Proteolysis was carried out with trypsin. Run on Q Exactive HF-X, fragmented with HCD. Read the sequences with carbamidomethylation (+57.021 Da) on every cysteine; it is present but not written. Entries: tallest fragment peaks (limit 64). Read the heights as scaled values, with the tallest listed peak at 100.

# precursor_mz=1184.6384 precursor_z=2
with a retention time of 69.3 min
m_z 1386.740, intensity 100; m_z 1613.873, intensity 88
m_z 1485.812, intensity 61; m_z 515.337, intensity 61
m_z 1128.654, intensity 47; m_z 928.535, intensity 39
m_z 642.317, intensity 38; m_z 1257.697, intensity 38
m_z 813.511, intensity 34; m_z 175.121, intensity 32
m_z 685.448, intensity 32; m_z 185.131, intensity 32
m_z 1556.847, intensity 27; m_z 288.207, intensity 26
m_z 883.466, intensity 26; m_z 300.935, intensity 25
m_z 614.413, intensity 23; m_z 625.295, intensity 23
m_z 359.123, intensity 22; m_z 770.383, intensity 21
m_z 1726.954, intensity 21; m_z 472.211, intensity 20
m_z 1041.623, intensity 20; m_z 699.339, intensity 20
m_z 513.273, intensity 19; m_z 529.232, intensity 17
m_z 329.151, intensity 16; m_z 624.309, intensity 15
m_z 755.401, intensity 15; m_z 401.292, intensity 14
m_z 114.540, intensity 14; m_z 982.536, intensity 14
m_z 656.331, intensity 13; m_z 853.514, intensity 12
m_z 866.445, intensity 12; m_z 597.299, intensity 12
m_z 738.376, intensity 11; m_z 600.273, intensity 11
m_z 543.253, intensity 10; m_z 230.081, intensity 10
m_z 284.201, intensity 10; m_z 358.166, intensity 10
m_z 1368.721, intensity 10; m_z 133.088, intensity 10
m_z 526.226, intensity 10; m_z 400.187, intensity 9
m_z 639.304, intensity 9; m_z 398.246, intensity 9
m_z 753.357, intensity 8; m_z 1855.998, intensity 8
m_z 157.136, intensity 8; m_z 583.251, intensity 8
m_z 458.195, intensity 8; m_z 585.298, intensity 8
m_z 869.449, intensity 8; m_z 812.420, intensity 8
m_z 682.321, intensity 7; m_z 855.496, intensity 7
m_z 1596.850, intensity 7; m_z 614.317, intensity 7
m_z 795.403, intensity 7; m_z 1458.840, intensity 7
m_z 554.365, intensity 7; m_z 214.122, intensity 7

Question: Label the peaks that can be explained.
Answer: 1386.740 y(12), 1613.873 y(15), 1485.812 y(13), 515.337 y(4), 1128.654 y(10), 928.535 y(8), 642.317 b(6), 1257.697 y(11), 813.511 y(7), 175.121 y(1), 685.448 y(6), 185.131 b(2), 1556.847 y(14), 288.207 y(2), 883.466 b(9), 614.413 y(5), 625.295 b(6)-NH3, 359.123 int NDE, 1726.954 y(16), 472.211 int NDEL, 1041.623 y(9), 513.273 b(5), 329.151 int VND, 624.309 b(6)-H2O, 755.401 b(7), 401.292 y(3), 982.536 b(10), 866.445 b(9)-NH3, 738.376 b(7)-NH3, 230.081 int ND, 284.201 b(3), 358.166 int DEL, 1368.721 y(12)-H2O, 400.187 int AVND, 398.246 b(4), 1855.998 y(17), 157.136 a(2), 458.195 int VNDE, 812.420 b(8), 1596.850 y(15)-NH3, 795.403 b(8)-NH3, 214.122 int VN

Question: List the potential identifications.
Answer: IAVNDELGAVEESLDQAVNLLR
Estimated probability: 0.99

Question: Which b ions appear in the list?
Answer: b2, b3, b4, b5, b6, b7, b8, b9 and b10.

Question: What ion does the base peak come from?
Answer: At m/z 1386.740: y(12), corresponding to the last 12 residues (EESLDQAVNLLR), charge 1+.